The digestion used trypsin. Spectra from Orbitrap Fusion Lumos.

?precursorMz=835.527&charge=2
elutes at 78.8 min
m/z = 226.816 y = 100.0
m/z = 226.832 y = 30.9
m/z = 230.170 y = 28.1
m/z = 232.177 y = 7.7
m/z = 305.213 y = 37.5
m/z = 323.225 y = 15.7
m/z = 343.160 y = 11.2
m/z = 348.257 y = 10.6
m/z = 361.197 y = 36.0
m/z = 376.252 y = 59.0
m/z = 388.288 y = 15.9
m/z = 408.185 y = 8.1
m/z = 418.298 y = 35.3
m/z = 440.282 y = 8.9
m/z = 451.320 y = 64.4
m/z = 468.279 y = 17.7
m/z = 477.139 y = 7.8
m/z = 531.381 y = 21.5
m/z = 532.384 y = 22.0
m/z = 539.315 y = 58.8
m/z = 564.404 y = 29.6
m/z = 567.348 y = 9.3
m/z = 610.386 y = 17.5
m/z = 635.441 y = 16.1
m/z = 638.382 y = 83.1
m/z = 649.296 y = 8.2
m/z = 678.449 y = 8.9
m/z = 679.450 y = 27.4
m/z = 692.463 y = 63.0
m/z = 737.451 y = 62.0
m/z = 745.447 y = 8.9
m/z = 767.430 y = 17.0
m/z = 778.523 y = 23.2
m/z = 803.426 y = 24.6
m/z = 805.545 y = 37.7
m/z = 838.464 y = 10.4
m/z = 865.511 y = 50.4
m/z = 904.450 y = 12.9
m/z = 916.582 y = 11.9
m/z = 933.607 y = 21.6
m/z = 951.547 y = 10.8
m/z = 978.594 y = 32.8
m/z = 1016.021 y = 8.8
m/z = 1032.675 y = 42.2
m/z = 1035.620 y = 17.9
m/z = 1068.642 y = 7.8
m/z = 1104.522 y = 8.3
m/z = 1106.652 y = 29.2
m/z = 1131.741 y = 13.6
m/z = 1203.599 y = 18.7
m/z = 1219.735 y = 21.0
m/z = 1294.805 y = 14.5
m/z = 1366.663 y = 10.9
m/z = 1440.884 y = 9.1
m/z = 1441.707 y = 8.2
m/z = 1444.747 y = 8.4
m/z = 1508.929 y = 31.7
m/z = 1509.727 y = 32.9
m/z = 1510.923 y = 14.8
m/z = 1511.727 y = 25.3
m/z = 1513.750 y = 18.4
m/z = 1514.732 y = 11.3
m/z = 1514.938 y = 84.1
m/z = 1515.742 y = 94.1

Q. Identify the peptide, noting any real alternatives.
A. [TMTpro]-AYVVQLGALK[TMTpro] (prob. 0.99)

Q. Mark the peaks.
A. {"b3": 638.382, "y1": 451.320, "y4": 692.463, "b4": 737.451, "b1": 376.252, "b2": 539.315, "b5": 865.511, "y7": 1032.675, "y5": 805.545, "tag ion": 305.213, "b6": 978.594, "y2": 564.404, "b8": 1106.652, "y6": 933.607, "b9": 1219.735, "b7": 1035.620, "a3": 610.386, "y3": 635.441, "y9": 1294.805, "y8": 1131.741, "y6-NH3": 916.582, "a1": 348.257}
Probably co-isolated: [TMTpro]-YVAEAITEEWR (2+), giving y2 361.197, b2 567.348, b4 767.430, b5 838.464, y7 904.450, b6 951.547, y10 1203.599